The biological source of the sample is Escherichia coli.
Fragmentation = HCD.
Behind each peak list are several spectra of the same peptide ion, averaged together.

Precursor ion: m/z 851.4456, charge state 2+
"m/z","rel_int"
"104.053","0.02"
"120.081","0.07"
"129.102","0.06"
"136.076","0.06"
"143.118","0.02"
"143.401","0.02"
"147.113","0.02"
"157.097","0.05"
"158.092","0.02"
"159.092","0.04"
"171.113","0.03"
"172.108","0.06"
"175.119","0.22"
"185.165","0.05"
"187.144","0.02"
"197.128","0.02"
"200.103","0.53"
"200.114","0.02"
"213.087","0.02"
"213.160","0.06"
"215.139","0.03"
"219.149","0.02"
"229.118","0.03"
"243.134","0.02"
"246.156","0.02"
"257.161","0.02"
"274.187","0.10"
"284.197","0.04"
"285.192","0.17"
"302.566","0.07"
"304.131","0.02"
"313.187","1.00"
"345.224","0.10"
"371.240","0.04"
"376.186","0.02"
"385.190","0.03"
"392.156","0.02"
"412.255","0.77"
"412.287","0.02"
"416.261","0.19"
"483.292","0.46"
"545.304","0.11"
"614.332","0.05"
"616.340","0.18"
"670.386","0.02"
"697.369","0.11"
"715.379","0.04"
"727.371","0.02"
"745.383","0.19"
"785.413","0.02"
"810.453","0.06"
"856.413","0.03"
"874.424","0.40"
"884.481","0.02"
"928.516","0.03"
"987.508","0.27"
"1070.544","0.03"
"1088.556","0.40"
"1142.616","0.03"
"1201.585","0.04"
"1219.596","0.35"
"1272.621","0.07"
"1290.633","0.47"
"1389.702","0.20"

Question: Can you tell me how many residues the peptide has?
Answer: Residue count: 16.

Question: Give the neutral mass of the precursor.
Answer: Result 1700.877 Da; calc: (m/z − 1.00728) × 2.

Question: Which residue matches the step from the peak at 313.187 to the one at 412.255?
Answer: Here the gap is 99.068, a match for valine (V) with its residue mass of 99.068.

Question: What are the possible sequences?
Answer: (carb)-GVIVAMTLEEAEAAVR
Est. probability: 0.99

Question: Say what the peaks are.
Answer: immonium M = 104.05, int VA-28 = 143.12, y1-17 = 158.09, int VA = 171.11, a2 = 172.11, y1 = 175.12, int VI-28 = 185.17, int TL-28 = 187.14, int TL-18 = 197.13, b2 = 200.10, int VI = 213.16, int TL = 215.14, int LE = 243.13, y2-17 = 257.16, y2 = 274.19, int IVA = 284.20, a3 = 285.19, int AMT = 304.13, b3 = 313.19, y3 = 345.22, b4 = 412.26, y4 = 416.26, b5 = 483.29, y5 = 545.30, b6 = 614.33, y6 = 616.34, b7-18 = 697.37, b7 = 715.38, y7-18 = 727.37, y7 = 745.38, b8-18 = 810.45, y8-18 = 856.41, y8 = 874.42, y9 = 987.51, y10-18 = 1070.54, y10 = 1088.56, y11-18 = 1201.59, y11 = 1219.60, y12-18 = 1272.62, y12 = 1290.63, y13 = 1389.70

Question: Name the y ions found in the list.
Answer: y1, y2, y3, y4, y5, y6, y7, y8, y9, y10, y11, y12 and y13.

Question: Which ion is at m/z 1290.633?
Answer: Ion y12 is the peak at m/z 1290.633: the last 12 residues (AMTLEEAEAAVR), charge 1+.

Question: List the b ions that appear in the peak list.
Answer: b2, b3, b4, b5, b6 and b7.